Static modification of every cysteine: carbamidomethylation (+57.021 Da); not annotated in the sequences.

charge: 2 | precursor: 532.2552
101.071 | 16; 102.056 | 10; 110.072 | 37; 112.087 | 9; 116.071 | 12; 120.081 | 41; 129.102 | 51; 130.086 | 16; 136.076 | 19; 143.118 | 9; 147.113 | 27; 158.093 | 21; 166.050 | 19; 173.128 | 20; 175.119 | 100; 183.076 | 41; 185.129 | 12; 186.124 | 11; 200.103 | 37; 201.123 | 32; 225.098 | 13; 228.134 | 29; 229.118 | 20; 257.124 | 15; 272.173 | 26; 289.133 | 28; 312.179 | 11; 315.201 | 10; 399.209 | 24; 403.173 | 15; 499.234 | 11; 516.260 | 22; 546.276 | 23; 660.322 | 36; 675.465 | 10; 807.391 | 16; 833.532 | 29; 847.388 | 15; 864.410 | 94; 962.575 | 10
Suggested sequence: AQGFNFSHR
Assignment confidence: 0.99
Close rivals: n/a
PTMs: none | Mass error: -3.5 ppm | Backbone bonds with an ion: 7 of 8 | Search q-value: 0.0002 | Order not fixed by the main ion series: A1-Q2
Marked peaks: {"immonium Q": 101.071, "immonium H": 110.072, "immonium R-NH3": 112.087, "immonium F": 120.081, "y(1)-NH3": 158.093, "y(1)": 175.119, "b(2)-NH3": 183.076, "b(2)": 200.103, "SH internal": 225.098, "b(3)": 257.124, "y(2)": 312.179, "y(3)": 399.209, "y(4)": 546.276, "y(5)": 660.322, "y(6)": 807.391, "y(7)-NH3": 847.388, "y(7)": 864.410}

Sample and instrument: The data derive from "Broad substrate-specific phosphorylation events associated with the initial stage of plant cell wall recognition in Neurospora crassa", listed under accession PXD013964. organism=Neurospora crassa. Sample details: strain: FGSC 2489; genotype: wild type; medium: Vogel's salts, pre-grown on 2% sucrose; treatment: glucomannodextrins; dose: 2 mM; time: 2 minute. The proteins underwent trypsin digestion. Which instrument? Q Exactive.